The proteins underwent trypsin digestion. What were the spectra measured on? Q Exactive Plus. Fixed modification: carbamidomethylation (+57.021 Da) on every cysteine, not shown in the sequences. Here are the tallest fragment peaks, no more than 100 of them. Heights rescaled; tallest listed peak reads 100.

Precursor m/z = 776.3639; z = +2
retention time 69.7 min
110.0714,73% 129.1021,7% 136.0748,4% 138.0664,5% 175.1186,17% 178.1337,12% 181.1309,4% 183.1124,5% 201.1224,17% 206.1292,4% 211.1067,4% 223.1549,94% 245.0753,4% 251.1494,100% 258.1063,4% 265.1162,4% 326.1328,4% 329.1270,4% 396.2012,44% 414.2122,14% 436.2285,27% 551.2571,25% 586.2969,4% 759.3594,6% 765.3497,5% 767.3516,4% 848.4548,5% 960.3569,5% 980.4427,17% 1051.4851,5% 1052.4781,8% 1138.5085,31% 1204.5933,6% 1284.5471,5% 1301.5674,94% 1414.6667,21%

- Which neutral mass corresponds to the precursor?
  1550.713 Da, found by subtracting 1.00728 from the m/z and multiplying the difference by 2.

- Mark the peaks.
  175.1186: y1
436.2285: y3
551.2571: y4
765.3497: y6
980.4427: y8
1051.4851: y9
1138.5085: y10
1301.5674: y11
1414.6667: y12
251.1494: b2
414.2122: b3
1284.5471: y11-17
396.2012: b3-18
223.1549: a2
767.3516: parent-18(2+)
183.1124: int(TV-18)
201.1224: int(TV)
110.0714: immonium H
136.0748: immonium Y

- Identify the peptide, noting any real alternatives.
  HLYSANTVDDFNR [99%]

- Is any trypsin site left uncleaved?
  The peptide contains none.

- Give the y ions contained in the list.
  y1, y3, y4, y6, y8, y9, y10, y11 and y12.